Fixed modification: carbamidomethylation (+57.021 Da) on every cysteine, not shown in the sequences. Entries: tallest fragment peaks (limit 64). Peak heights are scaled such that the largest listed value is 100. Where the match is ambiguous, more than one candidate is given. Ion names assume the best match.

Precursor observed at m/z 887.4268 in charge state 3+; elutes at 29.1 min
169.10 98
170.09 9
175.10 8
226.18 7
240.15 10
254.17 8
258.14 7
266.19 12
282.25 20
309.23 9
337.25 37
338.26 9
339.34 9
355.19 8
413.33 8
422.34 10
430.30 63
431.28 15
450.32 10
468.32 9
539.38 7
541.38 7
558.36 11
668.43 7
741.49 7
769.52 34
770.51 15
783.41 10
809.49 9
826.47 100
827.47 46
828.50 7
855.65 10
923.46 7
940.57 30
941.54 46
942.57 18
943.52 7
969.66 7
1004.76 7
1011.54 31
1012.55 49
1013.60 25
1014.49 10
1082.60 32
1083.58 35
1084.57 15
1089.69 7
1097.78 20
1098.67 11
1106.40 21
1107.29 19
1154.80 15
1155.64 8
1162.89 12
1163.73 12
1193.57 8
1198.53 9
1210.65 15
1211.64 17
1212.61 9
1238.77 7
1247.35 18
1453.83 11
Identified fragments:
169.10,b3^2+
337.25,b3
1082.60,a10
1162.89,y21^2+
1453.83,y13
240.15,b2
309.23,a3
809.49,a7
226.18,y2-H2O
Ranked matches:
* [-17.0265]-QKPEENKVSSPNSPDPESPKEEPK, probability 50%

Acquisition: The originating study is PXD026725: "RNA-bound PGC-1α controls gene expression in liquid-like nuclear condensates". Taxon: Mus musculus. Proteolysis: trypsin. Low-resolution MS/MS; allow 0.5 m/z on fragment masses.